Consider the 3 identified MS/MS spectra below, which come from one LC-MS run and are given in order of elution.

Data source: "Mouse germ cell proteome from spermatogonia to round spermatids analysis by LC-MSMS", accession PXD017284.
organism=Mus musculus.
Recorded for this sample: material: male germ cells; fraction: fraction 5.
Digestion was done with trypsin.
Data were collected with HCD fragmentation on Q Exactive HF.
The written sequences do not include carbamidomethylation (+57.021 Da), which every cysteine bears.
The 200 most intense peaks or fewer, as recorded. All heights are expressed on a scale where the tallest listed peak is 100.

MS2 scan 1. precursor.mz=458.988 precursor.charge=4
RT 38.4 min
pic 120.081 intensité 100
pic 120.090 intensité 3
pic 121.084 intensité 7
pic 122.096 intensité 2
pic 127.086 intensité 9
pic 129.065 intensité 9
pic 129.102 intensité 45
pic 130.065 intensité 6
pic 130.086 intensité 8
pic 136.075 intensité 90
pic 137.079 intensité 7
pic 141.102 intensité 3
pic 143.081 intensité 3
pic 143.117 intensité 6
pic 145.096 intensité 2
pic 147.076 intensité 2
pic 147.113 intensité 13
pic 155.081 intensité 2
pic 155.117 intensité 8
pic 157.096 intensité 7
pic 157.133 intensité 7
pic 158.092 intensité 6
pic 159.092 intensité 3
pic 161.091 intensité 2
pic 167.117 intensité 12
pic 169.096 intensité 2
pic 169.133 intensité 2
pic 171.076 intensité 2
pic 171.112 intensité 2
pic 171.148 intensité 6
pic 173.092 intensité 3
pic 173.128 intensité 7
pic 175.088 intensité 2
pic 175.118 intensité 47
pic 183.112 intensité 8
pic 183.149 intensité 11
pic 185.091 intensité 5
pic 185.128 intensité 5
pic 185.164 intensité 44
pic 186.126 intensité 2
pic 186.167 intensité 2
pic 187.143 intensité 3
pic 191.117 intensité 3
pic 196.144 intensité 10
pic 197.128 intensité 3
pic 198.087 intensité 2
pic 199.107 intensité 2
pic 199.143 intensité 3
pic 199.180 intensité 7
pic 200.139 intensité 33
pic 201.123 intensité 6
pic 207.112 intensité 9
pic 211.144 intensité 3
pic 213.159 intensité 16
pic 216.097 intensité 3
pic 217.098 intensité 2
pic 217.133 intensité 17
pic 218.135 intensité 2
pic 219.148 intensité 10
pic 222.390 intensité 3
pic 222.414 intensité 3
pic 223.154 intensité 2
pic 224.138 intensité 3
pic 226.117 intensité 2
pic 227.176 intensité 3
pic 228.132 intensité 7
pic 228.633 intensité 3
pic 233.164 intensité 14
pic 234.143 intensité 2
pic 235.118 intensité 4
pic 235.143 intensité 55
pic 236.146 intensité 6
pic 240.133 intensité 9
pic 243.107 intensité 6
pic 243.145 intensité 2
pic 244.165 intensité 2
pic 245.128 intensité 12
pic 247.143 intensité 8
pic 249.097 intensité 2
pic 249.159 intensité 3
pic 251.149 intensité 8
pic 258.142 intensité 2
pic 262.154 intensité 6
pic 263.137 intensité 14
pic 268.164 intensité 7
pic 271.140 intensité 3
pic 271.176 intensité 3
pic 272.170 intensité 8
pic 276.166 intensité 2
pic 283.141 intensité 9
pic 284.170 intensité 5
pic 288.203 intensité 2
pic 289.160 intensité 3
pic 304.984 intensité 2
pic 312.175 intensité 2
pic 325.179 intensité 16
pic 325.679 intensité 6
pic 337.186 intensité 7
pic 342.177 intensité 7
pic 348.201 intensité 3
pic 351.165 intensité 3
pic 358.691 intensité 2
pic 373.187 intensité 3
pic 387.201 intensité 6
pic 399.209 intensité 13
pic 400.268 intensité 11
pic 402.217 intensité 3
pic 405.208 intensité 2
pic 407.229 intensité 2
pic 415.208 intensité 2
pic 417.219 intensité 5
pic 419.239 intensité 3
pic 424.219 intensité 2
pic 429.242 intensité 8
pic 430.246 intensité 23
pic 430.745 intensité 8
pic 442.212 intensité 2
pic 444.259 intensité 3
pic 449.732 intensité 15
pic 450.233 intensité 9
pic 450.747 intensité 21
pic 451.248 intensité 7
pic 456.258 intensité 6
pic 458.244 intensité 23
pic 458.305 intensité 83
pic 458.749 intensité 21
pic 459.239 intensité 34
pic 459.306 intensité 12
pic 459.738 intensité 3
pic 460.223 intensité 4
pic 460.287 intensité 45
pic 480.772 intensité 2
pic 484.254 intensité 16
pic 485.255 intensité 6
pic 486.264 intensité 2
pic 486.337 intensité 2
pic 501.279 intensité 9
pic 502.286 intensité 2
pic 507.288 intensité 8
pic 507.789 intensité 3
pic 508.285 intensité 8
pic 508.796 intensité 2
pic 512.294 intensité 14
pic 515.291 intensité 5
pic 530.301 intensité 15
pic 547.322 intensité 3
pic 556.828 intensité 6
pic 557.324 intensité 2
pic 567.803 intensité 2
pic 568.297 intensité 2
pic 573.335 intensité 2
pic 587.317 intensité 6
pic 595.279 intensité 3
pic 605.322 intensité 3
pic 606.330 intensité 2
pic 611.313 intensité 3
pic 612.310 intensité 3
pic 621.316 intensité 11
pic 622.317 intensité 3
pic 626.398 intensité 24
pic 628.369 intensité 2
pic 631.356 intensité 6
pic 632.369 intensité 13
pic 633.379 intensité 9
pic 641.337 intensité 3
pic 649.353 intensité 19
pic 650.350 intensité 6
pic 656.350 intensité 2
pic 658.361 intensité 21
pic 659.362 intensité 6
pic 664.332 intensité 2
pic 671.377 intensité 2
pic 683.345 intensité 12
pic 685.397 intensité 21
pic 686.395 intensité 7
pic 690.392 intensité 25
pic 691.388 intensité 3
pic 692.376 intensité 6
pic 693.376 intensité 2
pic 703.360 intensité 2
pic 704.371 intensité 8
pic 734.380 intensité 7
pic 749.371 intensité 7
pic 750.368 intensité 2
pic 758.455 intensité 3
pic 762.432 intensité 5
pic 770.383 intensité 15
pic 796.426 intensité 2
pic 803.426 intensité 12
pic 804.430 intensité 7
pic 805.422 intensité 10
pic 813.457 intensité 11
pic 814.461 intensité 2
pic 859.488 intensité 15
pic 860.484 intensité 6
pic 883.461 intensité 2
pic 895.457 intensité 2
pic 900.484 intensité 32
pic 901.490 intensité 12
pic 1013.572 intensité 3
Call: (pyro)-QKPFQSSSTPLHLSHR
Reliability: 0.99
Fragment ions: {"120.08": "imm. F", "121.08": "imm. F 13C", "158.09": "y1-NH3", "169.10": "b3^2", "175.12": "y1", "240.13": "b2", "312.18": "y2", "325.18": "y5^2", "325.68": "y5^2 13C", "337.19": "b3", "348.20": "internal-PLH", "373.19": "internal-PFQ", "399.21": "y3", "430.25": "y7^2", "430.75": "y7^2 13C", "456.26": "a4", "480.77": "y8^2", "484.25": "b4", "485.26": "b4 13C", "501.28": "internal-KPFQ", "502.29": "internal-KPFQ 13C", "512.29": "y4", "567.80": "y10^2", "595.28": "b5-NH3", "611.31": "y11^2", "612.31": "b5", "649.35": "y5", "762.43": "y6", "859.49": "y7"}
Looks chimeric with: YVVISQGLDKPR [z=3] - b2 263.14, y2 272.17, y3 400.27, y4 515.29, y6 685.40, y7 813.46, b8 860.48, y8 900.48, y9 1013.57

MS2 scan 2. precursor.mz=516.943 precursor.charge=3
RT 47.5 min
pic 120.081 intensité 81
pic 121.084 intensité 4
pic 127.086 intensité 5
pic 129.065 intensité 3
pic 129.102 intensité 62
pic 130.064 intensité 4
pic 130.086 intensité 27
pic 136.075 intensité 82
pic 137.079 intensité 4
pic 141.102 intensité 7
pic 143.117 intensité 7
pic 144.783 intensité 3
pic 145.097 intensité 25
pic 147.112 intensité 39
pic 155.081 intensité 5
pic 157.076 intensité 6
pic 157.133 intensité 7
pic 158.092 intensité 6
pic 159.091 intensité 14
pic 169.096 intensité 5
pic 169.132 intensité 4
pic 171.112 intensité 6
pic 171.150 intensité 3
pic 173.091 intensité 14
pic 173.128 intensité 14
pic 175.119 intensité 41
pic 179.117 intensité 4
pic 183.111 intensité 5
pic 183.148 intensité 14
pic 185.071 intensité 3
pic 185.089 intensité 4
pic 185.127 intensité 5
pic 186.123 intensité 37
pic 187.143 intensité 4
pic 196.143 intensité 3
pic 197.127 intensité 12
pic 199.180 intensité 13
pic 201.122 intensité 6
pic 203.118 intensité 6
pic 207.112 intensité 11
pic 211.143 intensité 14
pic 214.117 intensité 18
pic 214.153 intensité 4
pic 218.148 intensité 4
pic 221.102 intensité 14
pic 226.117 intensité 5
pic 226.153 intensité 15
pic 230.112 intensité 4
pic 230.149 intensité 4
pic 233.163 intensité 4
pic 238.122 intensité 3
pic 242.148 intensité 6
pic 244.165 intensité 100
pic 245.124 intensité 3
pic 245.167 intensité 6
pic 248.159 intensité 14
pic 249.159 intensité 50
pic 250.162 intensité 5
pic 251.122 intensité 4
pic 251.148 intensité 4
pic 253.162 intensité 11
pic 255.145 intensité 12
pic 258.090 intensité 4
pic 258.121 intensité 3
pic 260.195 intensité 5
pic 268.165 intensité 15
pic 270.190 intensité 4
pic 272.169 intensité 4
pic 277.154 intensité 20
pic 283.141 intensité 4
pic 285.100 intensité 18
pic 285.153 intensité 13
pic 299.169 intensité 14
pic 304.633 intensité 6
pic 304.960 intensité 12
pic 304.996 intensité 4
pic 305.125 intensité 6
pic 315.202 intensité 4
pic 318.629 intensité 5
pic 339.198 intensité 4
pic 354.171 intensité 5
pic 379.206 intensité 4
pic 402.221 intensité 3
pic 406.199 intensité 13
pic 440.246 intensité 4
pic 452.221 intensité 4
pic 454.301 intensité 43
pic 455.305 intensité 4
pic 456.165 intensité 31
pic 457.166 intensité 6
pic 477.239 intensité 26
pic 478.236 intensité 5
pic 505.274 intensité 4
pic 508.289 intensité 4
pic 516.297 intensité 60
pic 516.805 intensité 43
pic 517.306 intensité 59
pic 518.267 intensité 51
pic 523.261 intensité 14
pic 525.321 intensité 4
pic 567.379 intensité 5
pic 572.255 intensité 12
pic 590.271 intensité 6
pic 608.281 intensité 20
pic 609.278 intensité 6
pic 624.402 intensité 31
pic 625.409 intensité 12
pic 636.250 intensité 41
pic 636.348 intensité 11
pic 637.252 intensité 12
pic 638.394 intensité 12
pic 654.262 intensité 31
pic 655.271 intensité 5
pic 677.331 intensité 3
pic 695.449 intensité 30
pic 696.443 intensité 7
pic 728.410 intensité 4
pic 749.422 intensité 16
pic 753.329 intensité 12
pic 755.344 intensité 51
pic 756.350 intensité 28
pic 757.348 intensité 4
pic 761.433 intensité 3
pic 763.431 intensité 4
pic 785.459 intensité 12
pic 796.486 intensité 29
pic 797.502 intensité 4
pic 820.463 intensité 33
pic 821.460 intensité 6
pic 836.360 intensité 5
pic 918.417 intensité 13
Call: M(ox)HGGGPTVTAGLPLPK
Reliability: 0.99
Fragment ions: {"129.10": "y1-H2O", "130.09": "y1-NH3", "147.11": "y1", "221.10": "b2-CH4SO", "226.15": "y2-H2O", "230.11": "internal-TAG", "242.15": "internal-AGL", "244.17": "y2", "245.17": "y2 13C", "268.17": "internal-GLP", "285.10": "b2", "318.63": "b7-H2O^2", "339.20": "internal-AGLP", "454.30": "y4", "455.31": "y4 13C", "456.17": "b5", "457.17": "b5 13C", "567.38": "y5", "624.40": "y6", "625.41": "y6 13C", "636.25": "b7-H2O", "637.25": "b7-H2O 13C", "654.26": "b7", "655.27": "b7 13C", "695.45": "y7", "753.33": "b8", "796.49": "y8", "836.36": "b9-H2O"}
Looks chimeric with: NVALLAYNR [z=2] - y1 175.12, b2 214.12, b3 285.15, y3 452.22, y4 523.26, y6 749.42, y7 820.46

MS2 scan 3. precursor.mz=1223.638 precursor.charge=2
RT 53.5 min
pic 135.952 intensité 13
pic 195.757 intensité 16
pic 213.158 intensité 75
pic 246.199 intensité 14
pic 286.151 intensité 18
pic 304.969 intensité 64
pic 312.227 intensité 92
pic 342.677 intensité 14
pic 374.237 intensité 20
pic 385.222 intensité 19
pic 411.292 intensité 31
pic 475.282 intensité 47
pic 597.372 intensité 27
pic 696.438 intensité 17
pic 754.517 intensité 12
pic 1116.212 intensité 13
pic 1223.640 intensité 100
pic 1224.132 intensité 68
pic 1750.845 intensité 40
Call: IVVVWVGTNNHSHTAEQVTGGIK
Reliability: 0.90
Fragment ions: {"213.16": "b2", "286.15": "internal-VW", "312.23": "b3", "374.24": "y4", "385.22": "internal-VVW", "411.29": "b4", "475.28": "y5", "597.37": "b5", "696.44": "b6", "1223.64": "parent^2", "1224.13": "parent^2 13C", "1750.85": "y17"}